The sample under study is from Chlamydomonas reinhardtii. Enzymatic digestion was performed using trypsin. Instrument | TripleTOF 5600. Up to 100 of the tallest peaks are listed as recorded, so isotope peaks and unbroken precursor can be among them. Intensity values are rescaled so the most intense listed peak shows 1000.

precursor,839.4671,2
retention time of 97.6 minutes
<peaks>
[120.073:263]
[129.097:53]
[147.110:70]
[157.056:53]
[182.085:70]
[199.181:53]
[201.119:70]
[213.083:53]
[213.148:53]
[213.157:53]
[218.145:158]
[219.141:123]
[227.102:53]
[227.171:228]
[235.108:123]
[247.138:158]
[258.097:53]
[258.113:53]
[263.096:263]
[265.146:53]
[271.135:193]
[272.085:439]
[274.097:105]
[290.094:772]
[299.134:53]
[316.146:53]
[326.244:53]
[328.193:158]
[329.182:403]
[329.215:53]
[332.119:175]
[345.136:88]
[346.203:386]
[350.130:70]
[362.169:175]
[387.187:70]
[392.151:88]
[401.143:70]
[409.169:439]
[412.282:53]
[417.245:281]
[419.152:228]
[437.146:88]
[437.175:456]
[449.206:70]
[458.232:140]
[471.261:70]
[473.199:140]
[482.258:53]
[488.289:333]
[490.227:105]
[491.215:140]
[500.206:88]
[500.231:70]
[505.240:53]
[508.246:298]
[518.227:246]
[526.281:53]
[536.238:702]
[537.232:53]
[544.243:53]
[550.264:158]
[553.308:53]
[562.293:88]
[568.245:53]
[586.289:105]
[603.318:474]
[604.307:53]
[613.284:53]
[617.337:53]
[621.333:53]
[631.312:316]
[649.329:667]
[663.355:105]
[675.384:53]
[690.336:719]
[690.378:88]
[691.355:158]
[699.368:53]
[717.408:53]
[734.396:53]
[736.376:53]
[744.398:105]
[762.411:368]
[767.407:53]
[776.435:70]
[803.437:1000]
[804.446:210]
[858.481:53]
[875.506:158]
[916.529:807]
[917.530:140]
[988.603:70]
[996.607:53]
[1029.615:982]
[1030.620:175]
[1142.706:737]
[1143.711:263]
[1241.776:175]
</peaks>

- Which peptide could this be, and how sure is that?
  * SSDFVILLISDAAQAK (confidence 99%)

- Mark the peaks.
  y1 at 147.110 | y3 at 346.203 | y4 at 417.245 | y5 at 488.289 | y6 at 603.318 | y7 at 690.336 | y8 at 803.437 | y9 at 916.529 | y10 at 1029.615 | y11 at 1142.706 | y12 at 1241.776 | b3 at 290.094 | b4 at 437.175 | b5 at 536.238 | b6 at 649.329 | b7 at 762.411 | b8 at 875.506 | y3-NH3 at 329.182 | y5-NH3 at 471.261 | y6-NH3 at 586.289 | b3-H2O at 272.085 | b4-H2O at 419.152 | b5-H2O at 518.227 | b6-H2O at 631.312 | b7-H2O at 744.398 | a5 at 508.246 | a6 at 621.333 | int VIL at 326.244 | int SDFV at 449.206 | y8 isotope at 804.446 | y9 isotope at 917.530 | y10 isotope at 1030.620 | y11 isotope at 1143.711

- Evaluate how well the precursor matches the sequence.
  The m/z calculates to 839.4565, so the error is +12.6 ppm.